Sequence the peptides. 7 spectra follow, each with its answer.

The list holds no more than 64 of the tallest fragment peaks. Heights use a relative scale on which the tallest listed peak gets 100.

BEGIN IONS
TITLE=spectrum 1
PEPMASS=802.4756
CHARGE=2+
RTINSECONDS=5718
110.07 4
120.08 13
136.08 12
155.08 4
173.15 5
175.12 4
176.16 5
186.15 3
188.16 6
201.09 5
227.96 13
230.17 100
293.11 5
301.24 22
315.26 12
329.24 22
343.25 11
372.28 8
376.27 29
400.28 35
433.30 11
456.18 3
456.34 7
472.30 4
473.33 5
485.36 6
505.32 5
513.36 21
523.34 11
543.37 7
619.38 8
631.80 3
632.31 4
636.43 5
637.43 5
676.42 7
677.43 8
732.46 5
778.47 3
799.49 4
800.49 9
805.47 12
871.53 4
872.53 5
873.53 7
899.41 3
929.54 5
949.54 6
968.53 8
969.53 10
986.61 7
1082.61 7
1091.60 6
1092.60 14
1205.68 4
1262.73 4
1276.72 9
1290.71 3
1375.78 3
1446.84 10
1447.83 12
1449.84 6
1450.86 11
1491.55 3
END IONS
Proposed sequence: [+229.1629]-VAIYEYLFK[+229.1629] [99%]
Formula: C74[13C]8H124N12[15N]2O18
Calculated monoisotopic mass: 1602.9427 Da
Share of listed intensity explained: 53%
Peaks accounted for:
m/z 120.08: imm F
m/z 136.08: imm Y
m/z 230.17: whole tag
m/z 301.24: a1
m/z 329.24: b1
m/z 372.28: a2
m/z 376.27: y1
m/z 400.28: b2
m/z 456.18: internal YEY
m/z 485.36: a3
m/z 513.36: b3
m/z 523.34: y2
m/z 636.43: y3
m/z 676.42: b4
m/z 799.49: y4
m/z 805.47: b5
m/z 968.53: b6
m/z 1091.60: y6

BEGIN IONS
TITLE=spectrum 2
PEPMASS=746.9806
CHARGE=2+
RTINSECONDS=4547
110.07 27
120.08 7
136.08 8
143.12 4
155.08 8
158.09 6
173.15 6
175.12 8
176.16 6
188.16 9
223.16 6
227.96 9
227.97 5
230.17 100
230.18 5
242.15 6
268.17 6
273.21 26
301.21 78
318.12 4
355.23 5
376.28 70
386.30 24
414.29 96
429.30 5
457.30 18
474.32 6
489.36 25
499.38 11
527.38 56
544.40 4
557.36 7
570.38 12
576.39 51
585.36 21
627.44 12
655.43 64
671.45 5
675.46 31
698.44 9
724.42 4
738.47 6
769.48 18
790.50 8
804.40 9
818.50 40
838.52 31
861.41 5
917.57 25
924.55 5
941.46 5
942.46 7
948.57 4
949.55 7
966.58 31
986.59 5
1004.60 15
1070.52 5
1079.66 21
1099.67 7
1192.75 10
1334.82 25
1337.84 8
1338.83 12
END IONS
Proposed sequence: [+229.1629]-ALIQYVSIK[+229.1629] [99%]
Formula: C65[13C]8H123N13[15N]2O17
Calculated monoisotopic mass: 1491.9430 Da
Share of listed intensity explained: 74%
Peaks accounted for:
m/z 136.08: imm Y
m/z 230.17: whole tag
m/z 242.15: internal IQ
m/z 273.21: a1
m/z 301.21: b1
m/z 355.23: internal LIQ
m/z 376.28: y1
m/z 386.30: a2
m/z 414.29: b2
m/z 489.36: y2
m/z 499.38: a3
m/z 527.38: b3
m/z 576.39: y3
m/z 627.44: a4
m/z 655.43: b4
m/z 675.46: y4
m/z 738.47: precursor-NH3++
m/z 790.50: a5
m/z 818.50: b5
m/z 838.52: y5
m/z 917.57: b6
m/z 948.57: y6-H2O
m/z 949.55: y6-NH3
m/z 966.58: y6
m/z 986.59: b7-H2O
m/z 1004.60: b7
m/z 1079.66: y7
m/z 1099.67: b8-H2O
m/z 1192.75: y8

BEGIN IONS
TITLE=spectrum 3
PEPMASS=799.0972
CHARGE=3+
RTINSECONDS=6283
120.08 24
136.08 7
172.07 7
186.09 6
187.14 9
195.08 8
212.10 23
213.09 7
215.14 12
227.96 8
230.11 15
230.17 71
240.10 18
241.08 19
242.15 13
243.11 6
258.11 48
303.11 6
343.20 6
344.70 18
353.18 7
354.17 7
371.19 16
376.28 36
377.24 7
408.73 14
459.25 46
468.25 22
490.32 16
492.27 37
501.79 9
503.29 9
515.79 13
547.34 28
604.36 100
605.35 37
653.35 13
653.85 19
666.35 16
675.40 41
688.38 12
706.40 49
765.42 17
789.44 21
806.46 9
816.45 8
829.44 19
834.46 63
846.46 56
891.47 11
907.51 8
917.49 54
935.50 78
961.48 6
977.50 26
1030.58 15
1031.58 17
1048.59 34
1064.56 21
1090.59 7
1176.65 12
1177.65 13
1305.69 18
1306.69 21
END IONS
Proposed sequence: [+229.1629]-FDLTQTIQELMGNAGGNK[+229.1629] [99%]
Formula: C98[13C]8H173N25[15N]2O33S
Calculated monoisotopic mass: 2394.2619 Da
Share of listed intensity explained: 80%
Peaks accounted for:
m/z 120.08: imm F
m/z 172.07: internal GN
m/z 186.09: internal NA
m/z 187.14: internal LT-CO
m/z 212.10: internal TQ-H2O
m/z 215.14: internal LT
m/z 230.11: internal TQ
m/z 230.17: whole tag
m/z 240.10: internal QE-H2O
m/z 242.15: internal IQ
m/z 243.11: internal GNA
m/z 258.11: internal QE
m/z 303.11: internal MGN
m/z 343.20: internal LTQ
m/z 353.18: internal IQE-H2O
m/z 371.19: internal IQE
m/z 376.28: y1
m/z 377.24: b1
m/z 490.32: y2
m/z 492.27: b2
m/z 547.34: y3
m/z 604.36: y4
m/z 605.35: b3
m/z 675.40: y5
m/z 688.38: b4-H2O
m/z 706.40: b4
m/z 789.44: y6
m/z 806.46: a5
m/z 816.45: b5-H2O
m/z 829.44: y7-NH3
m/z 834.46: b5
m/z 846.46: y7
m/z 907.51: a6
m/z 917.49: b6-H2O
m/z 935.50: b6
m/z 977.50: y8
m/z 1030.58: b7-H2O
m/z 1031.58: b7-H2O isotope
m/z 1048.59: b7
m/z 1090.59: y9
m/z 1176.65: b8
m/z 1177.65: b8 isotope
m/z 1305.69: b9
m/z 1306.69: b9 isotope

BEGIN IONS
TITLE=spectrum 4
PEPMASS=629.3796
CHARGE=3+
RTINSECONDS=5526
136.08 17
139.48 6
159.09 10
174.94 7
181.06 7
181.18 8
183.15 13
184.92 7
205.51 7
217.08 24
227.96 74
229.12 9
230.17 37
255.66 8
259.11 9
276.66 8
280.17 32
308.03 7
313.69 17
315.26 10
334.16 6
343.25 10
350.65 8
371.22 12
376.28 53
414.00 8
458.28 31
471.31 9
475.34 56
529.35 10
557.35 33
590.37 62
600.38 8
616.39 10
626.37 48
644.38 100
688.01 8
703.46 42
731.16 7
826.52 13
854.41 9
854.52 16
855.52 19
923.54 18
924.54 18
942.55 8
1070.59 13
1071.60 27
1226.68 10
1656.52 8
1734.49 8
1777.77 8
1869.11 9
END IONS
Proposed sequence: [+229.1629]-LDVSPISEIIDVK[+229.1629] [99%]
Formula: C80[13C]8H150N16[15N]2O26
Calculated monoisotopic mass: 1885.1178 Da
Share of listed intensity explained: 60%
Peaks accounted for:
m/z 217.08: internal SE
m/z 229.12: internal ID
m/z 230.17: whole tag
m/z 315.26: a1
m/z 343.25: b1
m/z 376.28: y1
m/z 458.28: b2
m/z 475.34: y2
m/z 529.35: a3
m/z 557.35: b3
m/z 590.37: y3
m/z 616.39: a4
m/z 626.37: b4-H2O
m/z 644.38: b4
m/z 703.46: y4
m/z 826.52: a6
m/z 854.52: b6
m/z 923.54: b7-H2O
m/z 924.54: b7-H2O isotope
m/z 1070.59: b8

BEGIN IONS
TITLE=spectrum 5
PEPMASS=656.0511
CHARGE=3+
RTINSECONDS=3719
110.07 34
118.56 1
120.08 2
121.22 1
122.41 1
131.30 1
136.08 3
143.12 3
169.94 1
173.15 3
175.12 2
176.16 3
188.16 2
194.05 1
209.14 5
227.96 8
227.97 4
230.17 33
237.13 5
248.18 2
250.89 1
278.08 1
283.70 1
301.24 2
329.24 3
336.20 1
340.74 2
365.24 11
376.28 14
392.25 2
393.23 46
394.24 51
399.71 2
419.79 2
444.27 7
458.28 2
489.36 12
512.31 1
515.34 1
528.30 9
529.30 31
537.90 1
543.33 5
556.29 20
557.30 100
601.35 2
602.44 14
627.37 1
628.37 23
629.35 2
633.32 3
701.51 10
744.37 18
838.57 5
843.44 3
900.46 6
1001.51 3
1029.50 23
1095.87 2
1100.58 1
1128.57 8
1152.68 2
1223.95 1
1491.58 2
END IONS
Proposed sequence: [+229.1629]-VEGNDVGEVHVILK[+229.1629] [99%]
Formula: C82[13C]8H150N20[15N]2O26
Calculated monoisotopic mass: 1965.1301 Da
Share of listed intensity explained: 35%
Peaks accounted for:
m/z 110.07: imm H
m/z 230.17: whole tag
m/z 301.24: a1
m/z 329.24: b1
m/z 336.20: internal VHV
m/z 376.28: y1
m/z 419.79: y5++
m/z 458.28: b2
m/z 489.36: y2
m/z 601.35: a4
m/z 602.44: y3
m/z 629.35: b4
m/z 633.32: b10++
m/z 701.51: y4
m/z 744.37: b5
m/z 838.57: y5
m/z 843.44: b6
m/z 900.46: b7
m/z 1001.51: a8
m/z 1029.50: b8
m/z 1100.58: a9
m/z 1128.57: b9

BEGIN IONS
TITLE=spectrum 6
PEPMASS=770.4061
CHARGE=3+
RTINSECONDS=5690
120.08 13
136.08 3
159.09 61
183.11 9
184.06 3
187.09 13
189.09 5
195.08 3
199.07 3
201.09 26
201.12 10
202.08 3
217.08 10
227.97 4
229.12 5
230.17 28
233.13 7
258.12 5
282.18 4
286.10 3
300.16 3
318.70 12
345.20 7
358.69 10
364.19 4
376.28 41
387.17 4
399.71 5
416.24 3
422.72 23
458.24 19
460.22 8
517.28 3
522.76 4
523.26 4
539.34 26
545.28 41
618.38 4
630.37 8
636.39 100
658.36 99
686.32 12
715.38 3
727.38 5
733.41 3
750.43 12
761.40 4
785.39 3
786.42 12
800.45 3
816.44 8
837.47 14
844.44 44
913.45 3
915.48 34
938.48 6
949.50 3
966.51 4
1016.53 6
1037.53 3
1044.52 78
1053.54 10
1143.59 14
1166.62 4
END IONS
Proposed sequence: [+229.1629]-DAELWAEVLSESNPYK[+229.1629] [99%]
Formula: C99[13C]8H163N21[15N]2O33
Calculated monoisotopic mass: 2308.1993 Da
Share of listed intensity explained: 81%
Peaks accounted for:
m/z 136.08: imm Y
m/z 159.09: imm W
m/z 183.11: internal LS-H2O
m/z 189.09: internal SE-CO
m/z 199.07: internal SE-H2O
m/z 201.09: internal AE
m/z 201.12: internal LS
m/z 202.08: internal SN
m/z 217.08: internal SE
m/z 229.12: internal EV
m/z 230.17: whole tag
m/z 258.12: internal WA
m/z 300.16: internal AEV
m/z 318.70: y3++
m/z 345.20: b1
m/z 376.28: y1
m/z 387.17: internal WAE
m/z 416.24: b2
m/z 517.28: a3
m/z 539.34: y2
m/z 545.28: b3
m/z 618.38: y3-H2O
m/z 630.37: a4
m/z 636.39: y3
m/z 658.36: b4
m/z 733.41: y4-NH3
m/z 750.43: y4
m/z 816.44: a5
m/z 837.47: y5
m/z 844.44: b5
m/z 915.48: b6
m/z 966.51: y6
m/z 1016.53: a7
m/z 1044.52: b7
m/z 1053.54: y7
m/z 1143.59: b8
m/z 1166.62: y8

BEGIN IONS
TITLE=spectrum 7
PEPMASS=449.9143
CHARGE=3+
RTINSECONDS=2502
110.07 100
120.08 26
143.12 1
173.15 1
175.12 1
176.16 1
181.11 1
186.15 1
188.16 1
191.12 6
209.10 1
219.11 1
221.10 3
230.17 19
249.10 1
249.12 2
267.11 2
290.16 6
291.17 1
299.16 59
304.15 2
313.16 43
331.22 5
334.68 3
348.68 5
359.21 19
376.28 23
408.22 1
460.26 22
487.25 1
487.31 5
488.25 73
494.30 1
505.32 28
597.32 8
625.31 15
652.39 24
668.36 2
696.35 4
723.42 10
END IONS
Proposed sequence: [+229.1629]-EEHAFEK[+229.1629] [99%]
Formula: C55[13C]8H96N12[15N]2O18
Calculated monoisotopic mass: 1346.7236 Da
Share of listed intensity explained: 84%
Peaks accounted for:
m/z 110.07: imm H
m/z 120.08: imm F
m/z 181.11: internal HA-CO
m/z 191.12: internal AF-CO
m/z 209.10: internal HA
m/z 219.11: internal AF
m/z 230.17: whole tag
m/z 249.10: internal EH-H2O
m/z 267.11: internal EH
m/z 304.15: b3-H2O++
m/z 313.16: b3++
m/z 331.22: a1
m/z 348.68: b4++
m/z 359.21: b1
m/z 376.28: y1
m/z 460.26: a2
m/z 487.31: y2-H2O
m/z 488.25: b2
m/z 505.32: y2
m/z 597.32: a3
m/z 625.31: b3
m/z 652.39: y3
m/z 668.36: a4
m/z 696.35: b4
m/z 723.42: y4

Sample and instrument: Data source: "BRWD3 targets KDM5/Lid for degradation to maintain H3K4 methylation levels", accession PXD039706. Species of origin: Drosophila melanogaster. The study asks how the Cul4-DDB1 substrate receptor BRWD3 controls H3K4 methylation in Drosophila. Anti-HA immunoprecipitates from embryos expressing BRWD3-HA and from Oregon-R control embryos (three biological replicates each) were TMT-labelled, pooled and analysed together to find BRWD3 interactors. Sample conditions: material: embryos; time: 18-24 h after egg laying; extract: anti-HA immunoprecipitation; mixed conditions: BRWD3-HA IP and Oregon-R control IP, 3 replicates each. Digestion of the proteins employed trypsin. Fragmentation by HCD; spectra measured on Orbitrap Fusion.